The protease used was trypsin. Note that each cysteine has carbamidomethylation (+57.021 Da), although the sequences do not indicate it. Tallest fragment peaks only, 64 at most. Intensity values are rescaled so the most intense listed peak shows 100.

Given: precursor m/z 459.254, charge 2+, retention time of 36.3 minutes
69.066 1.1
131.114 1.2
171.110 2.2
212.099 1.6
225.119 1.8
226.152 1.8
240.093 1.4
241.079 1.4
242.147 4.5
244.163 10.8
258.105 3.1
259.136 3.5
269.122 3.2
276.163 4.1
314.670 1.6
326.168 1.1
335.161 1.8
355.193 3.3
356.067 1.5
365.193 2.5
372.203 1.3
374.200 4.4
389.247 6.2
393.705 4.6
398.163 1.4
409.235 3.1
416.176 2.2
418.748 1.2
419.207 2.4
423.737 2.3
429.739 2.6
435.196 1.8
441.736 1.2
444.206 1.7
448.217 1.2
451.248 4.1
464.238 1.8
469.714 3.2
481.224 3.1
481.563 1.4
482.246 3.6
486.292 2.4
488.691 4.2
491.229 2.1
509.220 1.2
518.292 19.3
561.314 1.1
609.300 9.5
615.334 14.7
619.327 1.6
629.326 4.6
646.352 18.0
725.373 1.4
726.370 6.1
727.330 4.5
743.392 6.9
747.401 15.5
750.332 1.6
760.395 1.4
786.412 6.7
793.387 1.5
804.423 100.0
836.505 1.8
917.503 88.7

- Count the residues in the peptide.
  A total of 8 residues.

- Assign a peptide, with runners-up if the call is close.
  IGTQEITR (confidence 0.99)

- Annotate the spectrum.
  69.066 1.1 unknown
131.114 1.2 unknown
171.110 2.2 b2
212.099 1.6 unknown
225.119 1.8 unknown
226.152 1.8 unknown
240.093 1.4 unknown
241.079 1.4 unknown
242.147 4.5 unknown
244.163 10.8 a3
258.105 3.1 unknown
259.136 3.5 y2-NH3
269.122 3.2 unknown
276.163 4.1 y2
314.670 1.6 y5-H2O^2
326.168 1.1 unknown
335.161 1.8 unknown
355.193 3.3 unknown
356.067 1.5 unknown
365.193 2.5 y6-H2O^2
372.203 1.3 unknown
374.200 4.4 y6^2
389.247 6.2 y3
393.705 4.6 y7-H2O^2
398.163 1.4 unknown
409.235 3.1 unknown
416.176 2.2 int. GTQE
418.748 1.2 unknown
419.207 2.4 unknown
423.737 2.3 unknown
429.739 2.6 unknown
435.196 1.8 unknown
441.736 1.2 unknown
444.206 1.7 unknown
448.217 1.2 unknown
451.248 4.1 unknown
464.238 1.8 unknown
469.714 3.2 unknown
481.224 3.1 unknown
481.563 1.4 unknown
482.246 3.6 unknown
486.292 2.4 unknown
488.691 4.2 unknown
491.229 2.1 unknown
509.220 1.2 unknown
518.292 19.3 y4
561.314 1.1 unknown
609.300 9.5 unknown
615.334 14.7 unknown
619.327 1.6 unknown
629.326 4.6 y5-NH3
646.352 18.0 y5
725.373 1.4 b7-H2O
726.370 6.1 b7-NH3
727.330 4.5 unknown
743.392 6.9 b7
747.401 15.5 y6
750.332 1.6 unknown
760.395 1.4 unknown
786.412 6.7 y7-H2O
793.387 1.5 unknown
804.423 100.0 y7
836.505 1.8 unknown
917.503 88.7 p